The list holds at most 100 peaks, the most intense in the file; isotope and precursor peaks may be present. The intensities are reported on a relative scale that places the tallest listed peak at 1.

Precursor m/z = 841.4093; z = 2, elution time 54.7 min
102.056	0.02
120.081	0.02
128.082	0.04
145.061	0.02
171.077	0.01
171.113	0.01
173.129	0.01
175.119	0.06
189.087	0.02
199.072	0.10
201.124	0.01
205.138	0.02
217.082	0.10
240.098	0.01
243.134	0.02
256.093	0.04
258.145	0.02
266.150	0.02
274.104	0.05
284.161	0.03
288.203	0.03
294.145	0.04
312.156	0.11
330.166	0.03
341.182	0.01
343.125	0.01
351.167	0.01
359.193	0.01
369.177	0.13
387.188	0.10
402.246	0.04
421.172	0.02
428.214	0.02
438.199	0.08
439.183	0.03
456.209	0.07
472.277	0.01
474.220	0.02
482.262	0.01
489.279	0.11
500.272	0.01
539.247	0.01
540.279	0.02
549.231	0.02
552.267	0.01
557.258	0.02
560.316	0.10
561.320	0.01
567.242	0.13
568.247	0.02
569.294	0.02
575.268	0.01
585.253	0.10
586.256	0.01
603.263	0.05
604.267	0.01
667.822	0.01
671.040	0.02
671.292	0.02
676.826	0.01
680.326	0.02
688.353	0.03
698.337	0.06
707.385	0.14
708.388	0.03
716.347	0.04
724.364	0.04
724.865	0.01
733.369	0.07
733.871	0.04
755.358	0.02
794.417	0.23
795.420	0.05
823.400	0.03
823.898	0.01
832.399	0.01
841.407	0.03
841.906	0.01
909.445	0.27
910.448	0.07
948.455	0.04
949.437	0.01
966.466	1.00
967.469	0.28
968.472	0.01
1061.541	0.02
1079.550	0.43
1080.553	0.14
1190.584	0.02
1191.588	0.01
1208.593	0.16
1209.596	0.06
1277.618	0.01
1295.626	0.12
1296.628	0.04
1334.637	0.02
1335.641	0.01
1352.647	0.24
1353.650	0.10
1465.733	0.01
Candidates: {"ESIGSELGN(deam)SFASNIR": 0.99}
Molecular formula: C70H112N20O28 | Calculated monoisotopic mass: 1680.7955 Da | Error: +5.1 ppm | Matched intensity: 89% | Backbone bonds with an ion: 14 of 15 | Protein match: Zinc finger MYM-type protein 4 (ZMYM4, Q5VZL5) | Position in protein: 233-248 | Organism: Homo sapiens | Precursor neutral mass: 1680.804 Da
Matched peaks: 175.119 [y1], 288.203 [y2], 402.246 [y3], 489.279 [y4], 560.316 [y5], 707.385 [y6], 794.417 [y7], 909.445 [y8], 966.466 [y9], 1079.550 [y10], 540.279 [y10(2+)], 1208.593 [y11], 1295.626 [y12], 1352.647 [y13], 676.826 [y13(2+)], 1465.733 [y14], 733.369 [y14(2+)], 217.082 [b2], 330.166 [b3], 387.188 [b4], 474.220 [b5], 603.263 [b6], 716.347 [b7], 948.455 [y9-H2O], 949.437 [y9-NH3], 1061.541 [y10-H2O], 1190.584 [y11-H2O], 1277.618 [y12-H2O], 1334.637 [y13-H2O], 667.822 [y13-H2O(2+)], 724.364 [y14-H2O(2+)], 199.072 [b2-H2O], 312.156 [b3-H2O], 369.177 [b4-H2O], 456.209 [b5-H2O], 585.253 [b6-H2O], 698.337 [b7-H2O], 755.358 [b8-H2O], 102.056 [a1], 189.087 [a2], 359.193 [a4], 575.268 [a6], 688.353 [a7], 832.399 [prec-H2O(2+)], 841.407 [prec(2+)], 145.061 [int(GS)], 171.113 [int(IG)], 173.129 [int(SI-CO)], 201.124 [int(SI)], 243.134 [int(EL)], 256.093 [int(GSE-H2O)], 258.145 [int(SIG)], 274.104 [int(GSE)], 421.172 [int(N(deam)SFA)], 120.081 [Imm-F], 561.320 [y5 M+1], 586.256 [b6-H2O M+1], 604.267 [b6 M+1], 708.388 [y6 M+1], 724.865 [y14-H2O(2+) M+1], 733.871 [y14(2+) M+1], 795.420 [y7 M+1], 841.906 [prec(2+) M+1], 910.448 [y8 M+1], 967.469 [y9 M+1], 968.472 [y9 M+2], 1080.553 [y10 M+1], 1191.588 [y11-H2O M+1], 1209.596 [y11 M+1], 1296.628 [y12 M+1], 1335.641 [y13-H2O M+1], 1353.650 [y13 M+1]

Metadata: The sample was obtained from Homo sapiens. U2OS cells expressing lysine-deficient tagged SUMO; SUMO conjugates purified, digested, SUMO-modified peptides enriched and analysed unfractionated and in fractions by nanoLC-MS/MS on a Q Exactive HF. Experimental condition: strain: U2OS; material: cells; method: Q Exactive HF; fraction: F1. Digestion of the proteins employed trypsin. Which fragmentation method? HCD.